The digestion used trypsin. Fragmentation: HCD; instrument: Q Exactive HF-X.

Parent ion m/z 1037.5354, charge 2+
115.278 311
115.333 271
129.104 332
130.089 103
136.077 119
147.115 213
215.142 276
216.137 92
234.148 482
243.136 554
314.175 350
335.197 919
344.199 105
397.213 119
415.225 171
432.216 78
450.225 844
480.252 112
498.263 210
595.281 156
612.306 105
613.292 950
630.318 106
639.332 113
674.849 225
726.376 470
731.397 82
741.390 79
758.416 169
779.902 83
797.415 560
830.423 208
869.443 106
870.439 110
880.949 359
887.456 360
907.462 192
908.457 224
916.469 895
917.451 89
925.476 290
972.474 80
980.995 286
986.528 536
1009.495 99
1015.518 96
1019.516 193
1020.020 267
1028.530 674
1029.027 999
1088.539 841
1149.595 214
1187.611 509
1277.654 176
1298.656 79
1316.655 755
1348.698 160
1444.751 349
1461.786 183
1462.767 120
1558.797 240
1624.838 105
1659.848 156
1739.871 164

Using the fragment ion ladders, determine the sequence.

A neutral mass of 2073.056 Da follows from the precursor at m/z 1037.5354 with charge 2+.

Beginning at water plus a proton (19.018), read the y ions from the C-terminus:
y1 147.115: +128.097 = K
y2 234.148: +87.033 = S
y3 335.197: +101.049 = T
y4 450.225: +115.028 = D
y5 613.292: +163.067 = Y
y6 726.376: +113.084 = L/I
y7 797.415: +71.039 = A
y8 925.476: +128.061 = Q
y9 1088.539: +163.063 = Y
y10 1187.611: +99.072 = V
y11 1316.655: +129.044 = E
y12 1444.751: +128.096 = K
y13 1558.797: +114.046 = N
y14 1659.848: +101.051 = T
Interval from the last y ion to the full peptide (MH+): 414.22 = residues not identified by this step

b series, N-terminal end first, starting from the mass of a proton (1.007):
b2 243.136: +242.129 = a gap that fits E + L/I, or K + N (order open)
b3 314.175: +71.039 = A
b4 415.225: +101.050 = T
b6 630.318: +215.093 = a gap that fits N + T, or Q + S (order open)
b7 758.416: +128.098 = K
b8 887.456: +129.040 = E
b9 986.528: +99.072 = V
b10 1149.595: +163.067 = Y
b11 1277.654: +128.059 = Q
b12 1348.698: +71.044 = A
b13 1461.786: +113.088 = L/I
b14 1624.838: +163.052 = Y
b15 1739.871: +115.033 = D
From the last b ion to the whole peptide (MH+ - H2O): 316.18 = residues not identified by this step

That gives <gap 242.129>ATTNKEVYQALYDTSK; these steps do not settle the rest. Each L may be isoleucine.

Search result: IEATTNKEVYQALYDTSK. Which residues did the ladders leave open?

The gap of 242.129 is IE, calculated 242.127.
The whole peptide comes to 2073.027 Da, against 2073.056 measured.

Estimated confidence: 0.99
Matched peaks:
ion	m/z
y1	147.12
y2	234.15
y3	335.20
y4	450.23
y5	613.29
y6	726.38
y7	797.42
y8	925.48
y9	1088.54
y10	1187.61
y11	1316.66
y12	1444.75
y13	1558.80
y13++	779.90
y14	1659.85
y14++	830.42
y15++	880.95
y16++	916.47
y17++	981.00
b2	243.14
b3	314.18
b4	415.23
b6	630.32
b7	758.42
b8	887.46
b9	986.53
b10	1149.60
b11	1277.65
b11++	639.33
b12	1348.70
b12++	674.85
b13	1461.79
b13++	731.40
b14	1624.84
b15	1739.87
b15++	870.44
y1-H2O	129.10
y1-NH3	130.09
y2-H2O	216.14
y4-H2O	432.22
y5-H2O	595.28
y8-H2O	907.46
y17-NH3++	972.47
b4-H2O	397.21
b5-H2O	498.26
b6-H2O	612.31
b7-NH3	741.39
b8-H2O	869.44
a2	215.14
p-H2O++	1028.53
p-NH3++	1029.03
internal TNK	344.20
immonium Y	136.08